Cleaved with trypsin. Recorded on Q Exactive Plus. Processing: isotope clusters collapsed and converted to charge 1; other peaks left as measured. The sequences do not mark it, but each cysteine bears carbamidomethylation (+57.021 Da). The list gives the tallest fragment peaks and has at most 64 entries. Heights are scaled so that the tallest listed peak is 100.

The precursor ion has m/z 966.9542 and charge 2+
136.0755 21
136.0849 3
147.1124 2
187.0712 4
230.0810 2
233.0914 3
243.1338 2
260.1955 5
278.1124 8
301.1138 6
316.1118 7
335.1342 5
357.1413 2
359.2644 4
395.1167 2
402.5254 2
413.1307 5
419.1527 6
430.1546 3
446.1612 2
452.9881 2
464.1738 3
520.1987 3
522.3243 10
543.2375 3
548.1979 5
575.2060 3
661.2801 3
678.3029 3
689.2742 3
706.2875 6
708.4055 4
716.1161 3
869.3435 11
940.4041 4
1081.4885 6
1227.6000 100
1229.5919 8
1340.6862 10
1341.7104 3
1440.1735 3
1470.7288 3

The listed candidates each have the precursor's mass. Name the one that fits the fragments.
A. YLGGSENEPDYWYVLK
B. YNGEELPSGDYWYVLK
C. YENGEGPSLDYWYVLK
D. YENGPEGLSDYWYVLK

YNGEELPSGDYWYVLK, candidate B. Compare the matched b and y ions: 5 for A, 10 for B, 7 for C and 6 for D.

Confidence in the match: very high
Marked peaks: 147.11 = y1 | 260.20 = y2 | 359.26 = y3 | 522.32 = y4 | 708.41 = y5 | 1227.60 = y10 | 1340.69 = y11 | 278.11 = b2 | 335.13 = b3 | 464.17 = b4 | 446.16 = b4-H2O | 575.21 = b5-H2O | 689.27 = b6-NH3 | 187.07 = internal GE | 243.13 = internal EL | 301.11 = internal NGE | 316.11 = internal GEE | 357.14 = internal PSGD | 430.15 = internal NGEE | 520.20 = internal PSGDY | 136.08 = imm Y